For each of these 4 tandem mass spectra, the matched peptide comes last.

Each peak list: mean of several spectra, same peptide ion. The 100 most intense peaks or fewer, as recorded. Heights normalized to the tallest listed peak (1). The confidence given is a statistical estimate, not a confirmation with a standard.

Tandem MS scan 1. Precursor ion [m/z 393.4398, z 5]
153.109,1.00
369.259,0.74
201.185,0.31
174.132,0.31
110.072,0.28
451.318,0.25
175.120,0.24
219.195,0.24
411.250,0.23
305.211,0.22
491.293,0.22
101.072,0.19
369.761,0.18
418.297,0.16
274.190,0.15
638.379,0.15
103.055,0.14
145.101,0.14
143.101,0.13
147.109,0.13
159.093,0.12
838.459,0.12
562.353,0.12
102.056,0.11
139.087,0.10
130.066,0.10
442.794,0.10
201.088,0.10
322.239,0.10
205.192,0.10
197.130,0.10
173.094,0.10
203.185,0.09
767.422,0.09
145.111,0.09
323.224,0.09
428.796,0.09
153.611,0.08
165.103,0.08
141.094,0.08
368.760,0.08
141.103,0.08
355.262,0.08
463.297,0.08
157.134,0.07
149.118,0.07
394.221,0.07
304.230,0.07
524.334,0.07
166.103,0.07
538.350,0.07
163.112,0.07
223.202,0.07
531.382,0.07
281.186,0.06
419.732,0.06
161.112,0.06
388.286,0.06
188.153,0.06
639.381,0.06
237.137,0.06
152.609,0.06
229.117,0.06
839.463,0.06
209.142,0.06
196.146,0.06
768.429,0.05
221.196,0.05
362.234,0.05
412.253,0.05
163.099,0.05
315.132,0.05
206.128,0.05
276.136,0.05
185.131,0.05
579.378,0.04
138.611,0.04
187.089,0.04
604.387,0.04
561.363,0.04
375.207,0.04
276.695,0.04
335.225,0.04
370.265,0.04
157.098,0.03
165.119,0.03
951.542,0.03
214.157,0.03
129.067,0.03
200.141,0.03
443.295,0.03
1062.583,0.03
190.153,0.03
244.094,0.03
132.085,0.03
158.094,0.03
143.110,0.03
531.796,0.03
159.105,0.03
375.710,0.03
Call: (itraq8)-K(itraq8)FQLAENIHVR
How sure: high, 99%
Interpreted peaks: imm. Q = 101.07, imm. E = 102.06, imm. H = 110.07, y1-NH3 = 158.09, y1 = 175.12, y3^2 = 206.13, y2 = 274.19, intact tag = 305.21, int(AEN) = 315.13, b1^2 = 369.26, b1^2 iso1 = 369.76, b1^2 iso2 = 370.27, y6-H2O^2 = 375.21, y6-H2O^2 iso1 = 375.71, y3 = 411.25, y3 iso1 = 412.25, y7^2 = 419.73, b2^2 = 442.79, b2^2 iso1 = 443.30, y4 = 524.33, y9-NH3^2 = 531.80, y5 = 638.38, y5 iso1 = 639.38, y6 = 767.42, y6 iso1 = 768.43, y7 = 838.46, y7 iso1 = 839.46, y8 = 951.54, y9-NH3 = 1062.58

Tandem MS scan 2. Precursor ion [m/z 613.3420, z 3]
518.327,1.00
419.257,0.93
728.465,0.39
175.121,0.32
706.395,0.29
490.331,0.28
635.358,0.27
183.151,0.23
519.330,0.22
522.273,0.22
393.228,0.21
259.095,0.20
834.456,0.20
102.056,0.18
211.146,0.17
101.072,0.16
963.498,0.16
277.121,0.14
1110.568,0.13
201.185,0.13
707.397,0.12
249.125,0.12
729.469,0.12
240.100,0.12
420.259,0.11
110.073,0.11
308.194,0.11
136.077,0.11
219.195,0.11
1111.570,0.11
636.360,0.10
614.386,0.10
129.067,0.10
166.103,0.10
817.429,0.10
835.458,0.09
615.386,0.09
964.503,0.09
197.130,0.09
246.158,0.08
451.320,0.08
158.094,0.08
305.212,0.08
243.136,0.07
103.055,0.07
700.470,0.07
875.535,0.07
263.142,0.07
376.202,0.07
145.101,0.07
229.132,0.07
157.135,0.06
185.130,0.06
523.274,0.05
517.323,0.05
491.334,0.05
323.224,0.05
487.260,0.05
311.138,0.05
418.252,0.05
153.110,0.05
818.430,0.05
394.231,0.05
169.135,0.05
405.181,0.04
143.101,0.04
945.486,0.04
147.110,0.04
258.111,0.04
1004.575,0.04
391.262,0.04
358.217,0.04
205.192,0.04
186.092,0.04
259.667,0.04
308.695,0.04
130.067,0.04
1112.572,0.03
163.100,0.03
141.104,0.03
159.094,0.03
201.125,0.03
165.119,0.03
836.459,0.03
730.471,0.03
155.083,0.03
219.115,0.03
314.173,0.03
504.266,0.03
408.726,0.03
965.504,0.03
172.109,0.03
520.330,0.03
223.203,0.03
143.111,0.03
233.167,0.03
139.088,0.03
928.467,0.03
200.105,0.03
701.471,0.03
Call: (itraq8)-NVPLFEQALEFAR
How sure: high, 99%
Interpreted peaks: imm. Q = 101.07, imm. E = 102.06, int(AL-CO) = 157.14, y1-NH3 = 158.09, int(VP-CO) = 169.14, int(QA-CO) = 172.11, y1 = 175.12, int(PL-CO) = 183.15, int(AL) = 185.13, int(VP) = 197.13, int(QA) = 200.11, int(PL) = 211.15, int(FA) = 219.12, y2-NH3 = 229.13, int(EQ-H2O) = 240.10, int(LE) = 243.14, y2 = 246.16, int(FE-CO) = 249.13, int(EQ) = 258.11, int(FE) = 277.12, intact tag = 305.21, int(ALE) = 314.17, int(PLF) = 358.22, y3-NH3 = 376.20, a1 = 391.26, y3 = 393.23, y3 iso1 = 394.23, int(FEQ) = 405.18, y7-H2O^2 = 408.73, b1 = 419.26, b1 iso1 = 420.26, int(PLFE) = 487.26, a2 = 490.33, a2 iso1 = 491.33, y4-H2O = 504.27, b2 = 518.33, b2 iso1 = 519.33, b2 iso2 = 520.33, y4 = 522.27, y4 iso1 = 523.27, y5 = 635.36, y5 iso1 = 636.36, a4 = 700.47, a4 iso1 = 701.47, y6 = 706.40, y6 iso1 = 707.40, b4 = 728.47, b4 iso1 = 729.47, b4 iso2 = 730.47, y7-NH3 = 817.43, y7-NH3 iso1 = 818.43, y7 = 834.46, y7 iso1 = 835.46, y7 iso2 = 836.46, b5 = 875.54, y8-H2O = 945.49, y8 = 963.50, y8 iso1 = 964.50, y8 iso2 = 965.50, b6 = 1004.58, y9 = 1110.57, y9 iso1 = 1111.57, y9 iso2 = 1112.57

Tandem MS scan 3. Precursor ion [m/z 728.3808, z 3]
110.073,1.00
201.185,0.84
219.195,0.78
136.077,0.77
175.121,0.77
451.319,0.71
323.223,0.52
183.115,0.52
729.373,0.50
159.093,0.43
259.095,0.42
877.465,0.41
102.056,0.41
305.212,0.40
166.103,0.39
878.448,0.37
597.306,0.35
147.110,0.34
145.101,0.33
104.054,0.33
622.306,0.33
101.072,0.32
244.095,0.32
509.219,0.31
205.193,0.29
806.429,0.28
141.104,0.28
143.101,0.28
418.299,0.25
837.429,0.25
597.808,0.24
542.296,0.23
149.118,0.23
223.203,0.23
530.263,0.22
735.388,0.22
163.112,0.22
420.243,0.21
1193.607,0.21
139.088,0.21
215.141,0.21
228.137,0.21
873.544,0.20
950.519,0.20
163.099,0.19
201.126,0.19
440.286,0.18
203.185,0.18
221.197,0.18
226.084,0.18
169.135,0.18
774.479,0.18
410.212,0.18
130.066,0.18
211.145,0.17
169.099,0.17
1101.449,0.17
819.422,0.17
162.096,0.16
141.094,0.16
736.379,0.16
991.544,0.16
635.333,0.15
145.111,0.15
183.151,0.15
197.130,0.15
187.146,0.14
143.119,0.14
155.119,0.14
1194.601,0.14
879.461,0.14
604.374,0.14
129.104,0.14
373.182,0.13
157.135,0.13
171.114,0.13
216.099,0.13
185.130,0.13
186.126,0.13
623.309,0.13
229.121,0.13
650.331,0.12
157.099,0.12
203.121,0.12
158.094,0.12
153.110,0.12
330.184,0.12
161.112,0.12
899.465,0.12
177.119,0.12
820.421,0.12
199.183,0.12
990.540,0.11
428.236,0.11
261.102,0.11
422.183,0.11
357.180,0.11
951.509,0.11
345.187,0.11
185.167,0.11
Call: (itraq8)-SQDTTLNELAALLSC(cam)SR
How sure: high, 99%
Interpreted peaks: imm. Q = 101.07, imm. E = 102.06, y1-NH3 = 158.09, y1 = 175.12, intact tag = 305.21, y3 = 422.18, y4 = 509.22, y5 = 622.31, y5 iso1 = 623.31, b3 = 635.33, y6 = 735.39, b4 = 736.38, y7 = 806.43, b5-H2O = 819.42, b5-H2O iso1 = 820.42, b5 = 837.43, y8 = 877.47, b6 = 950.52, b6 iso1 = 951.51, y9 = 990.54, b8 = 1193.61, b8 iso1 = 1194.60

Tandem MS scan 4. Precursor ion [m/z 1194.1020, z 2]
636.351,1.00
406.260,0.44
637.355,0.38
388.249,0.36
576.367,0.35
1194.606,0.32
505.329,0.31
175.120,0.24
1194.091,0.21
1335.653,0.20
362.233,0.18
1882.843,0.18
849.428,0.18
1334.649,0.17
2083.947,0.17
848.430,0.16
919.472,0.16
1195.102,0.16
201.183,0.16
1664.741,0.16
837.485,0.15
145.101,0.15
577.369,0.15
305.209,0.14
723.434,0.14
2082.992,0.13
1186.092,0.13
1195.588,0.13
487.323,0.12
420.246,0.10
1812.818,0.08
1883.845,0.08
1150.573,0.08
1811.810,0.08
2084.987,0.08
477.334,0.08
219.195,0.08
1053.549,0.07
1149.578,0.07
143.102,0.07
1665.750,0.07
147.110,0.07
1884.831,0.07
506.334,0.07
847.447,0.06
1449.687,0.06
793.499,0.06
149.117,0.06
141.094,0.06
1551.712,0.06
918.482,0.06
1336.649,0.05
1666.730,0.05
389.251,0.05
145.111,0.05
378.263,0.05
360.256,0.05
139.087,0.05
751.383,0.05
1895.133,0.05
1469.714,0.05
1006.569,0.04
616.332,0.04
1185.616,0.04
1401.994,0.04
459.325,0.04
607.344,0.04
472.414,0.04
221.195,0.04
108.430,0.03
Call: (itraq8)-TVAFNTNGEMVAPN(deam)GSIGFR
How sure: fairly high, 85%
Close rivals: (itraq8)-TVAFNTN(deam)GEMVAPNGSIGFR (very low, 15%)
The fragments leave the site open.
Interpreted peaks (best match): y1 = 175.12, intact tag = 305.21, a1 = 378.26, b1 = 406.26, a2 = 477.33, b2-H2O = 487.32, b2 = 505.33, b2 iso1 = 506.33, b3 = 576.37, b3 iso1 = 577.37, y6 = 636.35, y6 iso1 = 637.36, b4 = 723.43, y7 = 751.38, b5 = 837.49, y8 = 848.43, y9 = 919.47, y11 = 1149.58, y11 iso1 = 1150.57, prec-NH3^2 = 1185.62, y13 = 1335.65, y13 iso1 = 1336.65, y14 = 1449.69, y16 = 1664.74, y16 iso1 = 1665.75, y16 iso2 = 1666.73, y17 = 1811.81, y17 iso1 = 1812.82, y18 = 1882.84, y18 iso1 = 1883.85, y18 iso2 = 1884.83

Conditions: The biological source of the sample is Escherichia coli. Frag. method: HCD.